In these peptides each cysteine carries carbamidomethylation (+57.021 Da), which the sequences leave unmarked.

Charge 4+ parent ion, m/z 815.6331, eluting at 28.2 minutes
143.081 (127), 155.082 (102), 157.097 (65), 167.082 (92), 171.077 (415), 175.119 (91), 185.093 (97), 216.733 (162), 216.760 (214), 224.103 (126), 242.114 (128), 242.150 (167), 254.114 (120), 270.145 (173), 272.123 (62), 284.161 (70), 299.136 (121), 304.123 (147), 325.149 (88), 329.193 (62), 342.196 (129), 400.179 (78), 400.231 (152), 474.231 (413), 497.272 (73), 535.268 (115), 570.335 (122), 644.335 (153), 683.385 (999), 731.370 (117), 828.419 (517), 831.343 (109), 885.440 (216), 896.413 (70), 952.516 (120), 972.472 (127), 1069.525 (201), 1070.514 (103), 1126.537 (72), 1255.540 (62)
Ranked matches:
- GPSGP[Oxidation]P[Oxidation]GP[Oxidation]DGNKGEP[Oxidation]GVVGAP[Oxidation]GTAGPSGPSGLP[Oxidation]GER: speculative
Neutral mass: 3258.503 Da
Fragment matches:
828.419	y8
474.231	y4
885.440	y9
1069.525	y11
270.145	int(P[Oxidation]GV)
644.335	y6
242.114	b3
972.472	y10
224.103	b3-H2O
299.136	b4
254.114	int(P[Oxidation]GT-H2O)
731.370	y7
535.268	y11++
155.082	b2
175.119	y1
497.272	int(P[Oxidation]GVVGA)
1126.537	y12
896.413	b20++
284.161	int(GLP[Oxidation])
272.123	int(P[Oxidation]GT)

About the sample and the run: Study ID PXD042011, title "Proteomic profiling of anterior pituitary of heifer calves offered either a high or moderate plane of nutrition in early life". The sample originates from Bos taurus. Sample details: material: anterior pituitary; time: 21 weeks of age. Enzyme: trypsin. Fragmentation: HCD; instrument: Q Exactive HF.